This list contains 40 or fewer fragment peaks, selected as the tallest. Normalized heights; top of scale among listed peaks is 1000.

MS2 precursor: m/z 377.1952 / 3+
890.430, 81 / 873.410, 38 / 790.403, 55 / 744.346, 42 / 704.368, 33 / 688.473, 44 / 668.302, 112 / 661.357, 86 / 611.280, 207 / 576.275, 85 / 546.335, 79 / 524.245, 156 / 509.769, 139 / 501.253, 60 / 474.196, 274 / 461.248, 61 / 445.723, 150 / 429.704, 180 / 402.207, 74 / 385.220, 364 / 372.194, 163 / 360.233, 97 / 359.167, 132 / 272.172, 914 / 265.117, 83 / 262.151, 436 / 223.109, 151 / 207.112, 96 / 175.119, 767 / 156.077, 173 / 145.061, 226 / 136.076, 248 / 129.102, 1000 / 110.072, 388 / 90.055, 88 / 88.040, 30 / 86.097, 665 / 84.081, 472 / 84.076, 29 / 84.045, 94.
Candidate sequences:
#1 DSRDIRDPR, 98%
Monoisotopic mass: 1128.5636 Da; Mass error: +0.2 ppm; Share of listed intensity explained: 41%; Protein match: Nuclear receptor coactivator 5 (Ncoa5, Q91W39); Residues: 50-58; Neutral mass: 1128.564 Da; Order taken from the database: D1-R3, I5-R6
Assigned peaks: 86.097 -> immonium L/I, 88.040 -> a1, 175.119 -> y1, 272.172 -> y2, 359.167 -> b3, 372.194 -> b6^2, 385.220 -> internal RDI, 429.704 -> b7^2, 474.196 -> b4

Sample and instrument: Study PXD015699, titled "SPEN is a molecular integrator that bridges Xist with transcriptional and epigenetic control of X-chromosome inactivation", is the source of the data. In terms of species, the sample is from Mus musculus. Sample details: material: nuclear extract; extract: GFP-trap immunoprecipitate. Proteins were cut into peptides with trypsin. Acquired on Q Exactive HF-X with HCD.